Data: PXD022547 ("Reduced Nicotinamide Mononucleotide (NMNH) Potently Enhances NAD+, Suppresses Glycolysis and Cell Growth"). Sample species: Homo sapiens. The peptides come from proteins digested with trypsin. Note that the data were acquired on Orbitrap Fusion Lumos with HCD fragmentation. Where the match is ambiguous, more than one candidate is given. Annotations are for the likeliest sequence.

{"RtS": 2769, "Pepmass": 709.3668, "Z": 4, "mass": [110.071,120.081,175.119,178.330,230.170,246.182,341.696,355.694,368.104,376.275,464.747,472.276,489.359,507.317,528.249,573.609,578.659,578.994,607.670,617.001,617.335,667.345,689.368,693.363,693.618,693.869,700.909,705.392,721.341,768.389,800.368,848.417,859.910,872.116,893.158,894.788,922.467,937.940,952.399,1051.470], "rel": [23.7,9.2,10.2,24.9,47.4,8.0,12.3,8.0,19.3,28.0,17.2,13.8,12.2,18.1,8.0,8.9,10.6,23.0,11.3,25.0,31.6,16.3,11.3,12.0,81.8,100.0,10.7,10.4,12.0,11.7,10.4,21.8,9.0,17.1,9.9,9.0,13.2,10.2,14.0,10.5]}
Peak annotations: 376.275 y1 +K[TMT6plex]; 507.317 y2 +M; 667.345 y3 +C[Carbamidomethyl]; 768.389 y4 +T; 578.659 b11^3+; 617.001 b12^3+ +D; 922.467 y6-CH4SO; 693.363 precursor-CH4SO^4+; 230.170 intact tag; 617.335 b12^3+ 13C
Best candidate: [TMT6plex]-AK[TMT6plex]LAEQAERYDDM[Oxidation]ATC[Carbamidomethyl]MK[TMT6plex] - strong
PTMs: a TMT 6/10/11-plex tag on the N-terminus, a TMT 6/10/11-plex tag on K2, oxidation on M13, carbamidomethylation on C16 and a TMT 6/10/11-plex tag on K18
Molecular formula: C111[13C]12H203N28[15N]3O38S3
Monoisotopic mass: 2833.4381 Da
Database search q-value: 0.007
Protein's organism: Homo sapiens
Observed mass: 2833.438 Da